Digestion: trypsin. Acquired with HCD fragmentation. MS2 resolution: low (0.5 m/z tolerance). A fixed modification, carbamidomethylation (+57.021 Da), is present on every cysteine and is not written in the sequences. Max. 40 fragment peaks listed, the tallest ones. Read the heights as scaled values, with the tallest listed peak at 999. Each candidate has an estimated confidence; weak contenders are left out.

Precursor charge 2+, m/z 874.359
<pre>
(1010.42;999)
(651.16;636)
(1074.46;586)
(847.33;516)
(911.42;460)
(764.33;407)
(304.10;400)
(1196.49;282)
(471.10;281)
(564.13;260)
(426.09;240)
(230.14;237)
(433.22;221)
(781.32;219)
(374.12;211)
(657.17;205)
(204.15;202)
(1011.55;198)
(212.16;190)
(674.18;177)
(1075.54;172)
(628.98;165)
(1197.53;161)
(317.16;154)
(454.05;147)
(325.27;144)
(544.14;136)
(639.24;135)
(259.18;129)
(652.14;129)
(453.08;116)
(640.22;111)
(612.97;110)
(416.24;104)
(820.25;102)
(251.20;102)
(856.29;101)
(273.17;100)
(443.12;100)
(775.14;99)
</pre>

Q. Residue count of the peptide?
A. The peptide has 14 residues.

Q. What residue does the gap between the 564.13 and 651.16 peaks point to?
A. Peak-to-peak difference 87.03; matches serine (S), residue mass 87.03.

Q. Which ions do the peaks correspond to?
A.
mz,ion
304.10,y2 +ER
433.22,y3 +E
564.13,y4 +M
651.16,y5 +S
764.33,y6 +L
911.42,y7 +M[Oxidation]
1074.46,y8 +Y
259.18,b3 +SGN
374.12,b4 +D
674.18,b6 +NW
416.24,y3-17
471.10,b5-17
657.17,b6-17
820.25,b7-17
652.14,y5 13C
1075.54,y8 13C

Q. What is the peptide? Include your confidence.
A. SGNDNWYM[Oxidation]LSMEER (confidence 99%)